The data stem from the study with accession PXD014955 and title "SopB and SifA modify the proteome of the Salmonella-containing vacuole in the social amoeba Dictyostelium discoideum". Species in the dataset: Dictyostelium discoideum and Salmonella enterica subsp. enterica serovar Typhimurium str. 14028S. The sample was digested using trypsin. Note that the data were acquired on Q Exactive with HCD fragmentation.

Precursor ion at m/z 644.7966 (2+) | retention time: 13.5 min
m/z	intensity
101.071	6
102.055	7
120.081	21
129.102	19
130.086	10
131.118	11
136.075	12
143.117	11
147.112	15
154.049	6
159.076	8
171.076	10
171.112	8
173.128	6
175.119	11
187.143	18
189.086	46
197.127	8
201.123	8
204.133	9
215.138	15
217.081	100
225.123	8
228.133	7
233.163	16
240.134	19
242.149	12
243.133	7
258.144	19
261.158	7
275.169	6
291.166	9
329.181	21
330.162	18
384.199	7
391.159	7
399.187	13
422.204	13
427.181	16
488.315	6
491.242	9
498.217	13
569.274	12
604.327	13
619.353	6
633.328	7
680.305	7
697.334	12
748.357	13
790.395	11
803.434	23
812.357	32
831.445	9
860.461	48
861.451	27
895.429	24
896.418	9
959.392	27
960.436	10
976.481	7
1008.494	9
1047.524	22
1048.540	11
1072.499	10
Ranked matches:
* SEIFDQFM(ox)QK (confidence 99%)
Chemical formula: C57H85N13O19S
Calculated monoisotopic mass: 1287.5805 Da
Precursor mass error: -1.5 ppm
Cleavages seen: 8 of 9
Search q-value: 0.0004
Organism: Dictyostelium discoideum
Precursor neutral mass: 1287.579 Da
Assignments:
101.071	6	Imm-Q
102.055	7	Imm-E
120.081	21	Imm-F
129.102	19	y1-H2O
130.086	10	y1-NH3
131.118	11	?
136.075	12	?
143.117	11	?
147.112	15	y1
154.049	6	?
159.076	8	?
171.076	10	?
171.112	8	?
173.128	6	?
175.119	11	?
187.143	18	?
189.086	46	a2
197.127	8	?
201.123	8	?
204.133	9	?
215.138	15	?
217.081	100	b2
225.123	8	?
228.133	7	?
233.163	16	?
240.134	19	?
242.149	12	?
243.133	7	?
258.144	19	y2-NH3
261.158	7	?
275.169	6	y2
291.166	9	?
329.181	21	?
330.162	18	b3
384.199	7	?
391.159	7	internal-FDQ
399.187	13	?
422.204	13	y3
427.181	16	?
488.315	6	?
491.242	9	?
498.217	13	?
569.274	12	y4
604.327	13	?
619.353	6	?
633.328	7	y5-CH4SO
680.305	7	y5-NH3
697.334	12	y5
748.357	13	y6-CH4SO
790.395	11	?
803.434	23	?
812.357	32	y6
831.445	9	?
860.461	48	?
861.451	27	?
895.429	24	y7-CH4SO
896.418	9	?
959.392	27	?
960.436	10	?
976.481	7	?
1008.494	9	?
1047.524	22	?
1048.540	11	?
1072.499	10	y8
Likely interfering peptide: GSIAVGPSPFVTR (2+, m/z 644.36): y1 175.12, b4 329.18, y5 619.35, y7 803.43, y8 860.46